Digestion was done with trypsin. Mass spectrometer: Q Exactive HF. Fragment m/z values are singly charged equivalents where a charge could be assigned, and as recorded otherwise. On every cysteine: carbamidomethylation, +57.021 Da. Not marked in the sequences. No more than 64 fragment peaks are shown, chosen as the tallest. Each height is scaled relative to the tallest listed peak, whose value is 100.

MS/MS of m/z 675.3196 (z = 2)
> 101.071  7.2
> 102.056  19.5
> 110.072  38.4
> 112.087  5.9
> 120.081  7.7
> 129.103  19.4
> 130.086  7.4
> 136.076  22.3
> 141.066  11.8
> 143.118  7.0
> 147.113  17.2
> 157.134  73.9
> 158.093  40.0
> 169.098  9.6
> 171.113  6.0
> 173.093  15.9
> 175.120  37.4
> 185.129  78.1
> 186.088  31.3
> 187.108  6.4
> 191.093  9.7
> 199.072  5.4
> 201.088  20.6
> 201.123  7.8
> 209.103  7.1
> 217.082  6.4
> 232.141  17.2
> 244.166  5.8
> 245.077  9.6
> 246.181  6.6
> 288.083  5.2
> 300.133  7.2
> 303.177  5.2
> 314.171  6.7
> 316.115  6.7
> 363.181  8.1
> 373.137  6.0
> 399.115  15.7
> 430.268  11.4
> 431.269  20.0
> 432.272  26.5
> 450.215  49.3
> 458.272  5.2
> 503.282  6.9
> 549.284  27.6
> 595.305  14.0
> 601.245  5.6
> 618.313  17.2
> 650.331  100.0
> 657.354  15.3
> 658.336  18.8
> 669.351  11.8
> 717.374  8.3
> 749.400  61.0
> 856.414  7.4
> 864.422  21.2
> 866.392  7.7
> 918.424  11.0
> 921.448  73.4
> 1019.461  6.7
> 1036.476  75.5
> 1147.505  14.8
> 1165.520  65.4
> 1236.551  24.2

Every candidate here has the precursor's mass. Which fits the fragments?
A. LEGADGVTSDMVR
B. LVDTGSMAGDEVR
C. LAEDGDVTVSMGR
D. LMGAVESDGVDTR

LAEDGDVTVSMGR, choice C. Matched b and y ion counts: 3 for A, 2 for B, 15 for C and 2 for D.

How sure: very strong
Assigned peaks: 102.056 -> immonium E; 112.087 -> immonium R-NH3; 157.134 -> a2; 158.093 -> y1-NH3; 169.098 -> internal-VS-H2O; 173.093 -> internal-AE-CO; 175.120 -> y1; 185.129 -> b2; 187.108 -> internal-VS; 201.088 -> internal-AE; 201.123 -> internal-VT; 217.082 -> internal-ED-CO; 232.141 -> y2; 245.077 -> internal-ED; 288.083 -> internal-DGD; 314.171 -> b3; 316.115 -> internal-AED; 363.181 -> y3; 373.137 -> internal-AEDG; 450.215 -> y4; 549.284 -> y5; 601.245 -> b6; 650.331 -> y6; 749.400 -> y7; 864.422 -> y8; 921.448 -> y9; 1036.476 -> y10; 1147.505 -> y11-H2O; 1165.520 -> y11; 1236.551 -> y12